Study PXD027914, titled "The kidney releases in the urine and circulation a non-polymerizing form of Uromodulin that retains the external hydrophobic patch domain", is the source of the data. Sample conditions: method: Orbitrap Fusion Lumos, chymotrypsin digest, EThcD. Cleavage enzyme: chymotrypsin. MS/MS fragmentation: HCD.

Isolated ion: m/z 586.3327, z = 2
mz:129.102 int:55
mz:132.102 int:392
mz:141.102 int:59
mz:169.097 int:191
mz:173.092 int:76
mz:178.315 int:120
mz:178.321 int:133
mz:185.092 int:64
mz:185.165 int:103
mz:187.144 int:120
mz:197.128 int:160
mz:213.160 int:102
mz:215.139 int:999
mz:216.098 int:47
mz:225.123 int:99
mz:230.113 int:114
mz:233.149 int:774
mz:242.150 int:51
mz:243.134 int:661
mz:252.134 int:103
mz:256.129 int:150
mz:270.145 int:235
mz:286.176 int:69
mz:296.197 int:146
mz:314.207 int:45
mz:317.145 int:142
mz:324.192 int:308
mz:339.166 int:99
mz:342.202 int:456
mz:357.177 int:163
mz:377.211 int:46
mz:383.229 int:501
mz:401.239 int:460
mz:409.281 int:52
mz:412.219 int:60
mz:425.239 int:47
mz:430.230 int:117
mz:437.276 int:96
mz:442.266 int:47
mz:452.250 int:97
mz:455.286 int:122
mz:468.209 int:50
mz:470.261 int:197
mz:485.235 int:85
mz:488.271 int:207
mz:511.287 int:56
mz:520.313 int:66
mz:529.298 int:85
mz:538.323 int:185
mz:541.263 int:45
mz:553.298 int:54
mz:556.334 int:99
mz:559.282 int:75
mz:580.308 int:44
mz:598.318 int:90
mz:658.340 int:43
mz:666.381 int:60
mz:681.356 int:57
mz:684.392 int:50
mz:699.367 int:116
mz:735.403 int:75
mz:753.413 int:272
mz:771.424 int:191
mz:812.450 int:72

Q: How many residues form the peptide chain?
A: 11 residues long.

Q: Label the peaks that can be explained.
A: 132.102 = y1, 233.149 = y2, 401.239 = y4, 488.271 = y5, 243.134 = b2, 342.202 = b3, 455.286 = b4, 556.334 = b5, 684.392 = b6, 771.424 = b7, 286.176 = y3-H2O, 383.229 = y4-H2O, 470.261 = y5-H2O, 598.318 = y6-H2O, 699.367 = y7-H2O, 812.450 = y8-H2O, 225.123 = b2-H2O, 324.192 = b3-H2O, 437.276 = b4-H2O, 538.323 = b5-H2O, 666.381 = b6-H2O, 753.413 = b7-H2O, 215.139 = a2, 314.207 = a3, 141.102 = int(PA-CO), 169.097 = int(PA), 173.092 = int(AT), 185.092 = int(SP), 185.165 = int(IV-CO), 213.160 = int(IV), 216.098 = int(QS), 230.113 = int(TQ), 252.134 = int(PAT-H2O), 256.129 = int(SPA), 270.145 = int(PAT), 317.145 = int(TQS), 357.177 = int(SPAT), 430.230 = int(LTQS), 442.266 = int(VLTQ)

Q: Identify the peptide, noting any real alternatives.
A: EIVLTQSPATL (prob. 0.99)

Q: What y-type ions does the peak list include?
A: y1, y2, y4 and y5.

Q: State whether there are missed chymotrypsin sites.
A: 1 altogether: after L4.

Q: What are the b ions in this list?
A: b2, b3, b4, b5, b6 and b7.